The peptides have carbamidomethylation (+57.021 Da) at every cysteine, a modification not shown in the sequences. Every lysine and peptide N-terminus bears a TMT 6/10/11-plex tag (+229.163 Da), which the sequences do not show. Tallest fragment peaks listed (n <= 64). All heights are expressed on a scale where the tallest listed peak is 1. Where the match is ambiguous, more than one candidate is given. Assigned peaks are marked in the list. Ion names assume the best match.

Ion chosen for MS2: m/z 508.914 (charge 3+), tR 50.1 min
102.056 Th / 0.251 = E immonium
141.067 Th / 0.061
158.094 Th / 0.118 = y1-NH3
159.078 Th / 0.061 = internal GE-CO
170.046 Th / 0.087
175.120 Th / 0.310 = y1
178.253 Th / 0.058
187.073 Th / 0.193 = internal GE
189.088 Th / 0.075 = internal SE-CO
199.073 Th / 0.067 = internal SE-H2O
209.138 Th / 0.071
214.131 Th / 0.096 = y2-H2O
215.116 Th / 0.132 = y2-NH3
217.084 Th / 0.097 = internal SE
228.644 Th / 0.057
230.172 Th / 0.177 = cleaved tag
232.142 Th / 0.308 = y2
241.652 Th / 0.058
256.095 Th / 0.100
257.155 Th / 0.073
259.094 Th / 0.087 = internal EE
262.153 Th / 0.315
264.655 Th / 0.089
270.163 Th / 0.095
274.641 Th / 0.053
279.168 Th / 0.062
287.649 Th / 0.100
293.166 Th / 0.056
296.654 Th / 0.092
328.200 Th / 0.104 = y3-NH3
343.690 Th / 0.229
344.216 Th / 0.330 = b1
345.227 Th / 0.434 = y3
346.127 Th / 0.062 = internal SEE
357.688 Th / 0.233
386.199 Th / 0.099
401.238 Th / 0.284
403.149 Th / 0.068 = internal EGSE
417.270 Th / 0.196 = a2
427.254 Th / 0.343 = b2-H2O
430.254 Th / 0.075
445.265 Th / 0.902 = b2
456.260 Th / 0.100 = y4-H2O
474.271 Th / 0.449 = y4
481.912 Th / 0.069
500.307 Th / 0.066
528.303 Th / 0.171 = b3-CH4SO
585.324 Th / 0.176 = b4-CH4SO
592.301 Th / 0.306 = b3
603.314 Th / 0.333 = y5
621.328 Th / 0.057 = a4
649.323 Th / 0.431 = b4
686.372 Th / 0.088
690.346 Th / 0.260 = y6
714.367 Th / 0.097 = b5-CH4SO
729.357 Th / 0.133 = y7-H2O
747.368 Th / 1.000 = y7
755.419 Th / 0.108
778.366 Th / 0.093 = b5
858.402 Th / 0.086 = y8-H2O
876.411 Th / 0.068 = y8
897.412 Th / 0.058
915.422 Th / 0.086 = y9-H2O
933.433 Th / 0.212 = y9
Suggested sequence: NTM[Oxidation]GEGSEELGR
Reliability: 99%
Modified residues: oxidation on M3
Formula: C57[13C]4H102N17[15N]O25S
Theoretical neutral mass: 1523.7089 Da

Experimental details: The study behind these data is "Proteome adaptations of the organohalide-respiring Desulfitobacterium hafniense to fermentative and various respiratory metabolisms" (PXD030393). Taxonomy: Desulfitobacterium hafniense DCB-2. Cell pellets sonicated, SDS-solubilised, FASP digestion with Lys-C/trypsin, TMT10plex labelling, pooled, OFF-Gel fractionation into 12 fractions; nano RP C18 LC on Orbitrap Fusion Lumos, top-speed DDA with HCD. Experimental condition: strain: DCB-2; material: cells; extract: OFF-Gel peptide fraction; fraction: 01. Protein digestion was performed with trypsin. Instrument = Orbitrap Fusion Lumos; fragmentation = HCD.